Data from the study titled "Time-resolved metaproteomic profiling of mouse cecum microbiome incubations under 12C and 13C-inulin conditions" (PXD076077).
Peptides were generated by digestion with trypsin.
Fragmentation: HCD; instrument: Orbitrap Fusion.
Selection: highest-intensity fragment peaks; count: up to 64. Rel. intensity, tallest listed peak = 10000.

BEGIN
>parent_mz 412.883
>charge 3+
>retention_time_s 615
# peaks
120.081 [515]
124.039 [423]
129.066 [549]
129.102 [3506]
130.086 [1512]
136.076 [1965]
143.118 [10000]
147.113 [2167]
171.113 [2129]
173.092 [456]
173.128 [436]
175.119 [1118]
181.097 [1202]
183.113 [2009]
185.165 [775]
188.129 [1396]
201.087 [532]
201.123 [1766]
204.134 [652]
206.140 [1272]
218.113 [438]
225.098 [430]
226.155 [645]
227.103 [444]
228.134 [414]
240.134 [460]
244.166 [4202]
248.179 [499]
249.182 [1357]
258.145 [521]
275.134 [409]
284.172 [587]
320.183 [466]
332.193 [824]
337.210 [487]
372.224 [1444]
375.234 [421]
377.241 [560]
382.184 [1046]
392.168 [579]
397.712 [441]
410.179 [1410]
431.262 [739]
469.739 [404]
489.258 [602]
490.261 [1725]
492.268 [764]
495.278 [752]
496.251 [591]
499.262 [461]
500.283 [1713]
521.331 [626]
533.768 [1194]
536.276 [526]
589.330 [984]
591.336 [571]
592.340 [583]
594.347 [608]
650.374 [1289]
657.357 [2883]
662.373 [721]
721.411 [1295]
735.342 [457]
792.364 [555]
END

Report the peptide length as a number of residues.
13 amino acid residues.

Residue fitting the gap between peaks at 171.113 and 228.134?
Taking the difference yields 57.021, in agreement with glycine (G), residue mass 57.021.

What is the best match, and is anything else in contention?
{"GLGAGSHPEVGQK": "99%"}

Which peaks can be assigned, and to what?
147.113 y1, 332.193 y3, 431.262 y4, 657.357 y6, 397.712 y7^2, 469.739 y9^2, 533.768 y11^2, 171.113 b2, 228.134 b3, 129.102 y1-H2O, 130.086 y1-NH3, 258.145 y2-NH3, 496.251 y10-H2O^2, 143.118 a2